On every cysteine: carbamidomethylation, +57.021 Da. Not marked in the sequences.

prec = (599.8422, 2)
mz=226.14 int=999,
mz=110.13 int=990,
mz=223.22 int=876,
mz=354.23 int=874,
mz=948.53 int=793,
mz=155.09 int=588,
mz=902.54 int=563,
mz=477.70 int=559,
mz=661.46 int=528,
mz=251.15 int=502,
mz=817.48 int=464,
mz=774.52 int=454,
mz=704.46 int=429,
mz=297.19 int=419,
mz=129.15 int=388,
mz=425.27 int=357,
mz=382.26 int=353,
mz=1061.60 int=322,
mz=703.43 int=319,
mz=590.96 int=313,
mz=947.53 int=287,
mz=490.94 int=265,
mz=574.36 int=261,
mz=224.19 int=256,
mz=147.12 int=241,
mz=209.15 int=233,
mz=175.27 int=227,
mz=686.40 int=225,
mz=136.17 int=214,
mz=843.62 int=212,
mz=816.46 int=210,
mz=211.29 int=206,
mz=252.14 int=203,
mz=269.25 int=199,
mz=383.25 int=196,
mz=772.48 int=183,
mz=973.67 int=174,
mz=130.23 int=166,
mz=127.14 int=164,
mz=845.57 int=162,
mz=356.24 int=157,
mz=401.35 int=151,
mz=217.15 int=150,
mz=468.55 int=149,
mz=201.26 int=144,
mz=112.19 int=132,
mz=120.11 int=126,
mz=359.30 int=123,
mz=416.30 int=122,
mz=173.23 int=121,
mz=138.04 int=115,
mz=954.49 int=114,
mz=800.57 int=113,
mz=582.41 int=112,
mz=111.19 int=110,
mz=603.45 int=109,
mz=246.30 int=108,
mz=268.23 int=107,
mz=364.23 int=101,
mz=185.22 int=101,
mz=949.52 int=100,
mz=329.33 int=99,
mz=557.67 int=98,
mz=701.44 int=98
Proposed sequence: (+26)-AGAAGAISGSAIVK
Confidence: 90%
Modifications: an acetaldehyde adduct on the N-terminus | Theoretical neutral mass: 1197.6717 Da | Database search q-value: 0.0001 | Measured neutral mass: 1197.670 Da
Peak assignments: 127.14 (a2), 129.15 (y1-H2O), 147.12 (y1), 155.09 (b2), 226.14 (b3), 246.30 (y2), 269.25 (a4), 297.19 (b4), 354.23 (b5), 359.30 (y3), 425.27 (b6), 574.36 (y6), 590.96 (precursor-H2O^2), 661.46 (y7), 774.52 (y8), 845.57 (y9), 902.54 (y10), 973.67 (y11)

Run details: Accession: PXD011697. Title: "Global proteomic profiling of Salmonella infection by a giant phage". Experimental condition: organism: Salmonella enterica serovar Typhimurium; material: cells; medium: M9CA medium with glucose. The peptides come from proteins digested with trypsin. Instrument = Orbitrap Fusion Lumos. Expect fragment mass errors of up to 0.5 m/z.